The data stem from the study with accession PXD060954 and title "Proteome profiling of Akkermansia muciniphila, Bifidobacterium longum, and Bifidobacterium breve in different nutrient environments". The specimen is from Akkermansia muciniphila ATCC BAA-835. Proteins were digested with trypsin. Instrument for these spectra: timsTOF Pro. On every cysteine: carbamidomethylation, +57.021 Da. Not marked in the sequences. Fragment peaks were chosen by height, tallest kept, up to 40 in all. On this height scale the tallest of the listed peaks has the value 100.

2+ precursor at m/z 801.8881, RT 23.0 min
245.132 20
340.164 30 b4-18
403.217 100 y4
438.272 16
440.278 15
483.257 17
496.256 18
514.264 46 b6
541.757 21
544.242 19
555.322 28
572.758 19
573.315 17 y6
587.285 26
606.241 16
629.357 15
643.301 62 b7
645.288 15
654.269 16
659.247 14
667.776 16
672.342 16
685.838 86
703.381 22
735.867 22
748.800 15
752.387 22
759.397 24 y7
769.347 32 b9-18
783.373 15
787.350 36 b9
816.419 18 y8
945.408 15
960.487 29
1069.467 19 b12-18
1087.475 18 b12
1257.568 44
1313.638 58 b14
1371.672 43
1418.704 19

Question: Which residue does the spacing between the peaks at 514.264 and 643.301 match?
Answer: The spacing comes out at 129.037. That corresponds to glutamate (E), residue mass 129.043.

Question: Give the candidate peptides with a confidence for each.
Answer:
- AASQGVEGSGWGILGVD, probability 0.99